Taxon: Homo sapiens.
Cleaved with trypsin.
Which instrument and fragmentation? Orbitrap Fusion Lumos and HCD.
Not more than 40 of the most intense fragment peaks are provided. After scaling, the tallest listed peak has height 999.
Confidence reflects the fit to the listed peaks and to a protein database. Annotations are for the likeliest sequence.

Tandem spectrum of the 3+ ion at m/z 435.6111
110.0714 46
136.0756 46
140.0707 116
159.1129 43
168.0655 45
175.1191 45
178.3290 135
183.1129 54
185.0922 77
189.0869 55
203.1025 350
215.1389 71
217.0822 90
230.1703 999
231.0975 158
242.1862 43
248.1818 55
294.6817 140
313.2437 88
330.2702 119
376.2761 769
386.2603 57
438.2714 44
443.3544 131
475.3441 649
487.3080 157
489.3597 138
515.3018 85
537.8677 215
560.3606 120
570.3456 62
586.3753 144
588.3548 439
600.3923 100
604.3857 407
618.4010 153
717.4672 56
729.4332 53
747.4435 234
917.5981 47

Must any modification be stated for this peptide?
Yes, it bears a TMT 6/10/11-plex tag on K3 and a TMT 6/10/11-plex tag on K7.

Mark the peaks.
376.2761 = y1+, 475.3441 = y2+, 604.3857 = y3+, 717.4672 = y4+, 537.8677 = y5++, 231.0975 = b2+, 588.3548 = b3+, 294.6817 = b3++, 586.3753 = y3-H2O+, 570.3456 = b3-H2O+, 203.1025 = a2+, 560.3606 = a3+, 487.3080 = internal EK(tmt), 600.3923 = internal EK(tmt)I, 729.4332 = internal EK(tmt)IE, 230.1703 = whole tag

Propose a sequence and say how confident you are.
TEK(tmt)IEVK(tmt)
Match confidence: 99%

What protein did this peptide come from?
Large ribosomal subunit protein mL39 (MRPL39, Q9NYK5), residues 62 to 68.

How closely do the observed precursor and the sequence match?
m/z calculated: 435.6112. Resulting error: -0.2 ppm.

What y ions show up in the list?
y1, y2, y3, y4 and y5.